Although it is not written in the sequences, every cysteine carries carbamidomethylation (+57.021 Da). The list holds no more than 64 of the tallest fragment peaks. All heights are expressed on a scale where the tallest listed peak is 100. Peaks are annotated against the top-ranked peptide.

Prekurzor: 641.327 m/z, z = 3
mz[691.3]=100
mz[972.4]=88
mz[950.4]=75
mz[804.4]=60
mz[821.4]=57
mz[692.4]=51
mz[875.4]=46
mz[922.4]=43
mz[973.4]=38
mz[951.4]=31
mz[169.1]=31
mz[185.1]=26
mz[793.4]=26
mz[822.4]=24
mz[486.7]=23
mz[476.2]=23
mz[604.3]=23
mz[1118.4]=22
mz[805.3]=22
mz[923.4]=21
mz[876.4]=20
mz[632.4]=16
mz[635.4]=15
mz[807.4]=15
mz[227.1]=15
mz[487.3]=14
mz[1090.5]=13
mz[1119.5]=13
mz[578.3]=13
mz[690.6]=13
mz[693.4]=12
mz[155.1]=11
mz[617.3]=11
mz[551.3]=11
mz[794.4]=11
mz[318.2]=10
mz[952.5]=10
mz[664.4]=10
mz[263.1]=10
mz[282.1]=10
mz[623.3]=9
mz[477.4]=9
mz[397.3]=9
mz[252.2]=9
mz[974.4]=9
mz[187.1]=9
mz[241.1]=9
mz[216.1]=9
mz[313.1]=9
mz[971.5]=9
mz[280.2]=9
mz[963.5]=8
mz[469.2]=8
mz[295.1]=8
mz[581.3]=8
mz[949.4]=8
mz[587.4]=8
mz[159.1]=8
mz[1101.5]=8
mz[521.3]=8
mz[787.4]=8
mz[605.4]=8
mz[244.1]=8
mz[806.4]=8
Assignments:
169.1: b3 2+
185.1: y1
252.2: a2
263.1: b2-NH3
280.2: b2
295.1: y2-H2O
313.1: y2
318.2: b7 2+
476.2: y3
477.4: y3 iso1
521.3: b5
578.3: b6
604.3: y4
605.4: y4 iso1
617.3: b7-H2O
691.3: y5
787.4: y6-NH3
793.4: y15 2+
804.4: y6
821.4: b9
822.4: b9 iso1
875.4: y7
876.4: y7 iso1
950.4: b10
951.4: b10 iso1
972.4: y8
973.4: y8 iso1
1101.5: y9
1118.4: b12
1119.5: b12 iso1
Candidate peptides:
#1 LR(+10)GPSGGGEEPALSQYQR(+10) [firm, 99%]
Mods: a heavy SILAC label on R2 and a heavy SILAC label on R18
Formula: C68[13C]12H128N18[15N]8O28
Intensity explained: 64%
Protein match: Nuclear pore complex protein Nup88 (NUP88, Q99567)
Measured neutral mass: 1920.959 Da

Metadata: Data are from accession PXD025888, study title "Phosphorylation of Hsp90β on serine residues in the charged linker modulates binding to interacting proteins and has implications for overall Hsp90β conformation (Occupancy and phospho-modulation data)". Sample source (organism): Homo sapiens. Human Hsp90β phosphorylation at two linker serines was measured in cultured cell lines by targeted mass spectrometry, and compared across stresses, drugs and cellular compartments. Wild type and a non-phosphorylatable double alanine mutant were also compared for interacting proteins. Measured on Orbitrap Fusion. Fragment tolerance: 0.5 m/z.